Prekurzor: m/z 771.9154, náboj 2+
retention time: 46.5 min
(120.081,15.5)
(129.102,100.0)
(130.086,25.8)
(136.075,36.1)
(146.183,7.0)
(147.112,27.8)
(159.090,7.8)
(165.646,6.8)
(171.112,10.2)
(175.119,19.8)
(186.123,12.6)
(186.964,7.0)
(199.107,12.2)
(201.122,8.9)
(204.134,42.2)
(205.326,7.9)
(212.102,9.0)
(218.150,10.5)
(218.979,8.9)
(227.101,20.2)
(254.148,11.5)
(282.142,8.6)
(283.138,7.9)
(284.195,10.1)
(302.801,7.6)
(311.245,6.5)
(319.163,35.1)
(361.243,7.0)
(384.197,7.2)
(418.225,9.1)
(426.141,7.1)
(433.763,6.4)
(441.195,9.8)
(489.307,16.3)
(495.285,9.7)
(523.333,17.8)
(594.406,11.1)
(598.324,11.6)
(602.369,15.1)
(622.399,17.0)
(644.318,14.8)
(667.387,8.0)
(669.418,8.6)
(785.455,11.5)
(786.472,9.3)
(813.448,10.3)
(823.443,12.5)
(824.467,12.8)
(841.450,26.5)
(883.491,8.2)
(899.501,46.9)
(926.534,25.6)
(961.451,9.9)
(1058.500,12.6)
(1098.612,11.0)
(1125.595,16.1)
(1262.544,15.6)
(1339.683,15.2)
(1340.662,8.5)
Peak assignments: y1-H2O at 129.102, y1-NH3 at 130.086, imm(Y) at 136.075, y1 at 147.112, y2-H2O at 186.123, y2 at 204.134, y3 at 319.163, y4 at 418.225, internal PEVD at 441.195, b5 at 523.333, a6 at 594.406, b6 at 622.399, y6 at 644.318, b7 at 785.455, b8 at 899.501, b10 at 1125.595, b12 at 1339.683
Putative IDs:
1. RGPLVVYNPEVDGK, very strong, 99%
Formula: C69H111N19O21
Calculated mass: 1541.8202 Da
Intensity explained: 49%
Cleavages seen: 8 of 13
Observed mass: 1541.816 Da
Residues whose order the peaks leave open: R1-V5, P9-E10
Further peaks fit a co-eluting peptide: LRSPSGVGSIVADDDEDRLDAK/3 at m/z 772.39, with y2 at 218.150, b6 at 598.324, b9 at 841.450, y8 at 961.451, y11 at 1262.544

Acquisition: The sample: material: conidial surface peptides (trypsin shaving); medium: potato dextrose agar. Digestion of the proteins employed trypsin. Which instrument? Q Exactive HF.